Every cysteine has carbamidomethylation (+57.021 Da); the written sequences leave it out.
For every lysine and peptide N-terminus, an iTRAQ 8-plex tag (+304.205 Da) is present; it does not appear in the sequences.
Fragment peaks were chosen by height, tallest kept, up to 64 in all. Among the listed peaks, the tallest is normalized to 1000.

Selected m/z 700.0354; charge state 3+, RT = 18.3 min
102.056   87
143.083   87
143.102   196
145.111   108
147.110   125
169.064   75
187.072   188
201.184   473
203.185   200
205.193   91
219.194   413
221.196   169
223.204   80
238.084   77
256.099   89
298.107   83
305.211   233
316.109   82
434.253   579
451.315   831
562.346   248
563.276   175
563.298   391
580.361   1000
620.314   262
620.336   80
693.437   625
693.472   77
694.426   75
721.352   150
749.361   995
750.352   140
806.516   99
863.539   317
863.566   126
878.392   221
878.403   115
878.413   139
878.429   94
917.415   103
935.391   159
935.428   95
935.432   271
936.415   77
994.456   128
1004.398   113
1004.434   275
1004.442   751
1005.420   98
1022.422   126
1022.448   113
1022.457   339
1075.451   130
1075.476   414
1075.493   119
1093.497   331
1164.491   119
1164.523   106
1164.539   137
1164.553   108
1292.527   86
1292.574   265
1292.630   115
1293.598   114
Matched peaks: 451.315 is y1+, 580.361 is y2+, 693.437 is y3+, 806.516 is y4+, 863.539 is y5+, 434.253 is b1+, 563.298 is b2+, 620.314 is b3+, 749.361 is b4+, 878.403 is b5+, 935.428 is b6+, 1022.457 is b7+, 1093.497 is b8+, 1164.539 is b9+, 1292.574 is b11+, 562.346 is y2-H2O+, 917.415 is b6-H2O+, 1004.442 is b7-H2O+, 1075.493 is b8-H2O+, 994.456 is a7+, 187.072 is internal EG, 102.056 is imm E, 305.211 is whole tag
Likeliest peptide: EEGEEGSAAAGLLEK
Confidence: high
Runners-up: -
Molecular formula: C75[13C]14H148N22[15N]2O33
Monoisotopic mass: 2097.1051 Da
Intensity explained: 58%
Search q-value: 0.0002
Neutral mass: 2097.084 Da

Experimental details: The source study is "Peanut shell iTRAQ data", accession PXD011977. The biological source of the sample is Arachis hypogaea. Digestion of the proteins employed trypsin. Spectra were acquired on TripleTOF 5600.